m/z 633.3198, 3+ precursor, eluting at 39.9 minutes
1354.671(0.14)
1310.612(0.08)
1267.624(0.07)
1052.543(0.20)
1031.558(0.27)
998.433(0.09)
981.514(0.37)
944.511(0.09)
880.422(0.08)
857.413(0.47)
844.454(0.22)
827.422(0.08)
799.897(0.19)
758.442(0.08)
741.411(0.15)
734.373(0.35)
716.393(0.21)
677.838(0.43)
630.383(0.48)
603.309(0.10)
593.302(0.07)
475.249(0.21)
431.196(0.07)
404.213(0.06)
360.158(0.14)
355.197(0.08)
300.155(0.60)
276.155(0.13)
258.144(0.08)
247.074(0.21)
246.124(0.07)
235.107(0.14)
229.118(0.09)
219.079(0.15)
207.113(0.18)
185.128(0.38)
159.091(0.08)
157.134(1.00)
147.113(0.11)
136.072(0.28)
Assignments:
147.113  y1
276.155  y2
404.213  y3
475.249  y4
603.309  y5
716.393  y6
844.454  y7
981.514  y8
1052.543  y9
1267.624  y11
1354.671  y12
677.838  y12^2
734.373  y13^2
799.897  y14^2
857.413  y15^2
185.128  b2
300.155  b3
431.196  b4
258.144  y2-H2O
827.422  y7-NH3
157.134  a2
219.079  int(DM-CO)
229.118  int(LD)
247.074  int(DM)
360.158  int(LDM)
ID: ALDMLSSQAHQLQAQEK
Confidence: secure
Mods: none | Mass error: +0.6 ppm | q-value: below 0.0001 | From protein: Ribosome maturation protein SDO1 (SMACR_01910, A0A8S8ZYL1) | Measured neutral mass: 1896.938 Da | Residues whose order the peaks leave open: A1-L2, S7-Q8

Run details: Taxon: Sordaria macrospora. Recorded for this sample: strain: R19027 (wild type); genotype: wild type; genome: PRJNA391581; material: mycelium; time: 7 days; medium: BMM liquid medium; method: trypsin digestion, pH 8. The peptides come from proteins digested with trypsin.